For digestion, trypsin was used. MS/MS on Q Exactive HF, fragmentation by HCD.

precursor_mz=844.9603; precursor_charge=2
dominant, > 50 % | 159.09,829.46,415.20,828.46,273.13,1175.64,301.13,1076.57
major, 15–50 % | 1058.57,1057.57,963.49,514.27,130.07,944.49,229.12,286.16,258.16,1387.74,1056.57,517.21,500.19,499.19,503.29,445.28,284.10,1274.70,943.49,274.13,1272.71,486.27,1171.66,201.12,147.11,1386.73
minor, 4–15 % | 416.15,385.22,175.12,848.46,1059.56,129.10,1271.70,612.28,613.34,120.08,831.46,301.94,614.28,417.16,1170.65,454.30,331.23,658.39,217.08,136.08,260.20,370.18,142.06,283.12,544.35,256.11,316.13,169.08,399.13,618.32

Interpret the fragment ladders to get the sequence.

For precursor m/z 844.9603 and charge 2+: neutral mass 1687.906 Da.

y-ion ladder, read starting at the C-terminus, from H2O plus a proton (19.018):
y1 147.11: +128.09 = K
y2 260.20: +113.09 = L/I
y3 331.23: +71.03 = A
y4 445.28: +114.05 = N
y5 544.35: +99.07 = V
y6 658.39: +114.04 = N
y7 848.46: +190.07 = W(+3.99)
y8 963.49: +115.03 = D
y9 1076.57: +113.08 = L/I
y10 1175.64: +99.07 = V
y11 1274.70: +99.06 = V
Interval from the last y ion to the full peptide (MH+): 414.21 = a stretch that the mass alone does not identify

b series, N-terminal end first, starting from the mass of a proton (1.007):
b2 229.12: +228.11 = a gap that could be D + L/I, or E + V, or M + P
b3 415.20: +186.08 = W
b4 514.27: +99.07 = V
b5 613.34: +99.07 = V

These singly charged ions give only part of the sequence: [228.11]WVVLDW(+3.99)NVNALK. L stands for leucine or isoleucine, which have the same mass.

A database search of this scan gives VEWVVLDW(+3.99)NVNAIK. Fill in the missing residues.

The gap of 228.11 is VE, calculated 228.111.
Calculated mass 1687.893 Da; observed 1687.906 Da.

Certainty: 90%
Marked peaks:
- 129.10: y1-H2O
- 147.11: y1
- 159.09: imm W
- 201.12: a2
- 229.12: b2
- 260.20: y2
- 331.23: y3
- 385.22: int. WVV
- 415.20: b3
- 445.28: y4
- 486.27: a4
- 514.27: b4
- 544.35: y5
- 613.34: b5
- 658.39: y6
- 848.46: y7
- 963.49: y8
- 1059.56: y9-NH3
- 1076.57: y9
- 1175.64: y10
- 1274.70: y11